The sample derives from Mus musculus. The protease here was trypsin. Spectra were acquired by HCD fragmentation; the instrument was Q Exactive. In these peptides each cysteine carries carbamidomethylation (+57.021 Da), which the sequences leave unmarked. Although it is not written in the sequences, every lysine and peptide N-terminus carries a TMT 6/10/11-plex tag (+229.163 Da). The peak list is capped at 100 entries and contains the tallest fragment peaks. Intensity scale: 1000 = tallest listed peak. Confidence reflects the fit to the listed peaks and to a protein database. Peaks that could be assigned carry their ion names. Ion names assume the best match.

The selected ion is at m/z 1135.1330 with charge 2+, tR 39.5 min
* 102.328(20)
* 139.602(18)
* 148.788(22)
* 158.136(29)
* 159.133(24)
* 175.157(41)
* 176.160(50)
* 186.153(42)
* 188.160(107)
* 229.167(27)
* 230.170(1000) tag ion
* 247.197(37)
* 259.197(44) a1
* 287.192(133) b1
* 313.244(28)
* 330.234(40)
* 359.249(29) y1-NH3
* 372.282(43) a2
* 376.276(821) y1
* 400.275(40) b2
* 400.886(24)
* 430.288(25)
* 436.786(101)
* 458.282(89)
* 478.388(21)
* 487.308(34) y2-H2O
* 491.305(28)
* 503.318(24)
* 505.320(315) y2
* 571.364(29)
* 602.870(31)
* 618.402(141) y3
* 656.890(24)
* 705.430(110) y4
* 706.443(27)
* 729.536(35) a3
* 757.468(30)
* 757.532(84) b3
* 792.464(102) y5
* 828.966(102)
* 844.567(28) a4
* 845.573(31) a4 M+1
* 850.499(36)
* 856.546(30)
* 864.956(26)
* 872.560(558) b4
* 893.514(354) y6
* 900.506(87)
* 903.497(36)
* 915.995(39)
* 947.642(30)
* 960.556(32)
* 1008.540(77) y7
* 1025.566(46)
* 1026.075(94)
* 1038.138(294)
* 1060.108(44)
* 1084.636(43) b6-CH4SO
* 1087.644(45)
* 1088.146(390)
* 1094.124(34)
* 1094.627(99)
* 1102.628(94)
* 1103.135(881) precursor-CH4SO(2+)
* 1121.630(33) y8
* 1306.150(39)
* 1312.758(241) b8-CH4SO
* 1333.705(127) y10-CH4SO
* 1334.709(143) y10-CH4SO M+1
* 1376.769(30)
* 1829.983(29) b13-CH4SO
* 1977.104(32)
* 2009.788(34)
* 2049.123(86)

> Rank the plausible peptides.
GLKDM[+15.9949]ELDTSSIEK 99%

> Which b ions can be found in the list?
b1, b2, b3 and b4.

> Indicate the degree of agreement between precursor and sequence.
We calculate m/z 1135.1319, so the error is +1.0 ppm.

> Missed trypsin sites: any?
1 in total, after K3.